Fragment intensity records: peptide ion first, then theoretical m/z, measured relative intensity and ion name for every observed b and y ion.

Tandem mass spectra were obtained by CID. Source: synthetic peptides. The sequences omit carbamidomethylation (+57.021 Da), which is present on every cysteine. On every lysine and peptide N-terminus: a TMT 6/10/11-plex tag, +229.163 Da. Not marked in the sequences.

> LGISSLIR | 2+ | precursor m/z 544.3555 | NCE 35
175.119 [33.0] y1
288.203 [4.0] y2
343.254 [31.0] b1
400.276 [18.0] b2
401.287 [7.0] y3
488.319 [6.0] y4
513.360 [23.0] b3
575.351 [22.0] y5
600.392 [11.0] b4
687.424 [41.0] b5
688.435 [20.0] y6
745.457 [83.0] y7
800.508 [100.0] b6
913.592 [74.0] b7

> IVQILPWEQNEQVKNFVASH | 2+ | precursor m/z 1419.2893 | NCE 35
442.323 [13.0] b2
570.381 [50.0] b3
674.326 [3.0] y6
683.465 [62.0] b4
796.549 [100.0] b5
893.602 [2.0] b6
1021.518 [8.0] y15^2+
1031.583 [15.0] y7
1078.060 [4.0] y16^2+
1079.682 [6.0] b7
1082.630 [9.0] b14^2+
1130.652 [7.0] y8
1134.602 [2.0] y17^2+
1139.652 [15.0] b15^2+
1198.632 [3.0] y18^2+
1208.724 [10.0] b8
1213.186 [30.0] b16^2+
1248.166 [1.0] y19^2+
1258.711 [5.0] y9
1262.720 [41.0] b17^2+
1298.239 [37.0] b18^2+
1336.783 [5.0] b9
1341.755 [39.0] b19^2+
1387.753 [8.0] y10
1450.826 [3.0] b10
1501.796 [5.0] y11
1579.868 [5.0] b11
1629.855 [10.0] y12
1707.927 [5.0] b12
1758.897 [6.0] y13
1806.995 [5.0] b13
1944.977 [3.0] y14

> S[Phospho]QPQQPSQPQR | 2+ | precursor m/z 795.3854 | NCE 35
303.178 [1.0] y2
397.169 [14.0] b1
400.230 [31.0] y3
525.227 [6.0] b2
528.289 [8.0] y4
533.275 [3.0] y9^2+
597.305 [1.0] y10^2+
615.321 [3.0] y5
622.280 [2.0] b3
712.374 [100.0] y6
750.339 [15.0] b4
840.432 [16.0] y7
878.397 [63.0] b5
968.491 [2.0] y8
975.450 [2.0] b6
1062.482 [3.0] b7
1065.544 [88.0] y9
1190.540 [15.0] b8
1193.602 [27.0] y10
1415.652 [4.0] b10

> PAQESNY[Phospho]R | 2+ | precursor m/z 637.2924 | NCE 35
327.223 [2.0] b1
374.637 [2.0] y5^2+
398.260 [15.0] b2
418.149 [7.0] y2
438.666 [3.0] y6^2+
474.185 [3.0] y7^2+
526.319 [18.0] b3
532.192 [6.0] y3
619.224 [100.0] y4
655.361 [29.0] b4
742.393 [7.0] b5
748.266 [4.0] y5
856.436 [13.0] b6
876.325 [1.0] y6
947.362 [6.0] y7
1099.466 [18.0] b7

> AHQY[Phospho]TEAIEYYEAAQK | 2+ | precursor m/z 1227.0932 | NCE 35
376.276 [36.0] y1
438.266 [26.0] b2
504.334 [36.0] y2
566.325 [37.0] b3
575.371 [36.0] y3
612.287 [2.0] b8^2+
646.409 [68.0] y4
672.356 [4.0] y9^2+
676.808 [7.0] b9^2+
758.340 [14.0] b10^2+
775.451 [46.0] y5
809.354 [24.0] b4
904.393 [7.0] b12^2+
910.402 [11.0] b5
938.514 [65.0] y6
939.911 [44.0] b13^2+
944.434 [3.0] y13^2+
975.430 [7.0] b14^2+
1008.464 [7.0] y14^2+
1039.445 [65.0] b6
1076.993 [31.0] y15^2+
1101.578 [100.0] y7
1110.482 [83.0] b7
1230.620 [19.0] y8
1343.704 [45.0] y9
1352.609 [62.0] b9
1414.742 [57.0] y10
1515.672 [27.0] b10
1543.784 [17.0] y11
1644.832 [21.0] y12
1678.735 [24.0] b11
1807.778 [33.0] b12
1878.815 [16.0] b13
1887.861 [14.0] y13
1949.852 [14.0] b14

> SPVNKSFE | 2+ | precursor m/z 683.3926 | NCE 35
295.129 [1.0] y2
317.202 [49.0] b1
414.255 [2.0] b2
492.816 [23.0] b5^2+
513.323 [12.0] b3
525.295 [17.0] y7^2+
536.332 [47.0] b6^2+
609.866 [84.0] b7^2+
627.366 [23.0] b4
739.419 [10.0] y4
853.462 [20.0] y5
952.530 [5.0] y6
1049.583 [100.0] y7
1071.656 [1.0] b6

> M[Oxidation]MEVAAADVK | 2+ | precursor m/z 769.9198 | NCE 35
376.276 [17.0] y1
377.206 [5.0] b1
475.344 [100.0] y2
508.246 [3.0] b2
590.371 [10.0] y3
637.289 [12.0] b3
661.408 [13.0] y4
732.445 [17.0] y5
736.357 [13.0] b4
803.482 [22.0] y6
807.394 [10.0] b5
878.431 [9.0] b6
902.551 [21.0] y7
949.468 [6.0] b7
1031.593 [9.0] y8
1064.495 [65.0] b8
1162.634 [13.0] y9
1163.564 [10.0] b9